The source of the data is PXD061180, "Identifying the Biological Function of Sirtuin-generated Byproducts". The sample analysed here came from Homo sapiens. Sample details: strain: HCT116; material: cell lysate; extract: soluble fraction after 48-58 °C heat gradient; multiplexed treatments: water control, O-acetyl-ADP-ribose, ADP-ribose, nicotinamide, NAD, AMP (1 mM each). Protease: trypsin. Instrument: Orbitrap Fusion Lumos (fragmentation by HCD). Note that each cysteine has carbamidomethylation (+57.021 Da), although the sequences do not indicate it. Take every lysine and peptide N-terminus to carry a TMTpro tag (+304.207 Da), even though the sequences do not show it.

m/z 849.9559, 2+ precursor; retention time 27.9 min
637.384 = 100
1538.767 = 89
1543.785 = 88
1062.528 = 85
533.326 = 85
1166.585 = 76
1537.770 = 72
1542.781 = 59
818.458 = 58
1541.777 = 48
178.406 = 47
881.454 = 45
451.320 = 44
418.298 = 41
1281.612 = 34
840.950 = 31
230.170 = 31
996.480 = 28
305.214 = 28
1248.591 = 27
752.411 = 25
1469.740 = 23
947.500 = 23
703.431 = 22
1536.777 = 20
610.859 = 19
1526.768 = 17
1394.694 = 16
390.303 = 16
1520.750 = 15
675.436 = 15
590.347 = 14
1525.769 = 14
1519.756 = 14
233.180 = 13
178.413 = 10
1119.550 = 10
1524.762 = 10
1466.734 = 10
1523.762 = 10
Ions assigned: {"y1": 451.320, "y3": 637.384, "y4": 752.411, "y5": 881.454, "y6": 996.480, "y8": 1166.585, "y9": 1281.612, "b1": 418.298, "b2": 533.326, "b3": 590.347, "b4": 703.431, "b5": 818.458, "b6": 947.500, "b7": 1062.528, "b8": 1119.550, "b9": 1248.591, "a1": 390.303, "a4": 675.436, "precursor-H2O^2+": 840.950, "cleaved tag": 305.214}
Proposed peptide: LDGLDEDGEK (prob. 99%)
Chemical formula: C60[13C]14H121N13[15N]4O27
Theoretical neutral mass: 1697.8969 Da
Source protein: Alpha-2-macroglobulin receptor-associated protein (LRPAP1, P30533)
Position in protein: 98-107